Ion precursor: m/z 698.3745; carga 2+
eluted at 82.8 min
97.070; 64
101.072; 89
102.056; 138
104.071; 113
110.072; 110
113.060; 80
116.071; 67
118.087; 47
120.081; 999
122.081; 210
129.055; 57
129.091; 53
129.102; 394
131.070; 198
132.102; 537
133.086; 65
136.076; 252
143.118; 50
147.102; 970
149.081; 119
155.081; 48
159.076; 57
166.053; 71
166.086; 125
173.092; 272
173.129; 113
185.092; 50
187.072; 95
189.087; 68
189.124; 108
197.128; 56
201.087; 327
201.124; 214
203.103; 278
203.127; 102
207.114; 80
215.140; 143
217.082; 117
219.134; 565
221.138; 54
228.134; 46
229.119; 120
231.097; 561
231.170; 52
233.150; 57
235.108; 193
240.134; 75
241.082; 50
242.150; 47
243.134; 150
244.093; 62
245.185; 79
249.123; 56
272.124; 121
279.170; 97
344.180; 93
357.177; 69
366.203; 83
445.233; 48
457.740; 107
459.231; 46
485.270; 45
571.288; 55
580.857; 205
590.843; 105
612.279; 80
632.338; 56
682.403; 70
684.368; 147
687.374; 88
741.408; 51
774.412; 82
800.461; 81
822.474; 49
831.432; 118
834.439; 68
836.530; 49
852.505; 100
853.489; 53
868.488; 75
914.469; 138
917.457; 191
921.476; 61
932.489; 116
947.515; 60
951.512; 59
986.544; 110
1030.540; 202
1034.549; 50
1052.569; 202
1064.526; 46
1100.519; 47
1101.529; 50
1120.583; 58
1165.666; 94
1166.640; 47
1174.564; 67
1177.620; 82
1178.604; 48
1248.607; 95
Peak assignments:
132.102 → y1
219.134 → y2
366.203 → y3
951.512 → y8
1052.569 → y9
1165.666 → y10
231.097 → b2
344.180 → b3
445.233 → b4
917.457 → b8
459.231 → b8²⁺
1030.540 → b9
1177.620 → b10
201.124 → y2-H2O
1034.549 → y9-H2O
203.103 → a2
357.177 → int. NEI
485.270 → int. KNEI
102.056 → immonium E
120.081 → immonium F
Likeliest peptide: TEITTKNEIFSL
Reliability: 0.99
Competing matches: -
Monoisotopic mass: 1394.7293 Da
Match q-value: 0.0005
From protein: Protein cereblon (CRBN, Q96SW2)
Residues: 329-340
Protein's organism: Homo sapiens

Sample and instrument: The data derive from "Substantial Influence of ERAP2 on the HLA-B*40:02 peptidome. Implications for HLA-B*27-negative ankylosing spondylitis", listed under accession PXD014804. Species: Homo sapiens. HLA class I peptides immunopurified from 1x10^9 cells with W6/32 antibody, eluted with 1% TFA, 5 kDa filtered; Reprosil C18-Aqua capillary column, 180 min 7-40% acetonitrile gradient, Q Exactive Plus data-dependent MS/MS. Take into account that no protease digestion was applied to these peptides. The peptide ions were fragmented by HCD.